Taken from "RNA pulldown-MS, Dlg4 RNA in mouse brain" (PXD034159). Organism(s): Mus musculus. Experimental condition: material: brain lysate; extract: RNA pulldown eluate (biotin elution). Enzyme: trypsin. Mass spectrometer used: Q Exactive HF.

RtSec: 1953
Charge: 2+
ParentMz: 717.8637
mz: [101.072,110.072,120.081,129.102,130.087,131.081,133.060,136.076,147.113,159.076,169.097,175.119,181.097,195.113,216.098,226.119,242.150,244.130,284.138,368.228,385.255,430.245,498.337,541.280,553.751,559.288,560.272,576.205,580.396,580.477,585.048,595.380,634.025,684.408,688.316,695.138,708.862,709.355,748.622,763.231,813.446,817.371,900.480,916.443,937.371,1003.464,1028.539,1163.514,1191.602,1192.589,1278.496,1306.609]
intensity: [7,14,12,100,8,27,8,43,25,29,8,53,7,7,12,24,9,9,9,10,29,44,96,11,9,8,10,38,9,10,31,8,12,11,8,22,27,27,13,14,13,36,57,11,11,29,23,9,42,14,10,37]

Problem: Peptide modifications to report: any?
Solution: No modification to report.

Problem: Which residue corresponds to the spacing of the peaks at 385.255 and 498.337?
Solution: Peak-to-peak difference 113.082; matches leucine or isoleucine (L/I), residue mass 113.084.

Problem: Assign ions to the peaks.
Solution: y1 at 175.119, y3 at 385.255, y4 at 498.337, y6 at 684.408, y7 at 813.446, y8 at 900.480, y9 at 1028.539, y10 at 1191.602, b2 at 244.130, y3-NH3 at 368.228, b2-H2O at 226.119, precursor-H2O²⁺ at 708.862, precursor-NH3²⁺ at 709.355, internal QS at 216.098, imm. Q at 101.072, imm. Y at 136.076

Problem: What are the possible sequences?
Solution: KDYQSEADLPIR (99%)

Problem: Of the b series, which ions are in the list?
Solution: b2.

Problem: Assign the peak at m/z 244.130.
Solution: The ion b2 accounts for m/z 244.130: the first 2 residues (KD), charge 1+.

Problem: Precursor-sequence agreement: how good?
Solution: Error in ppm: -1.5 (calculated m/z 717.8648).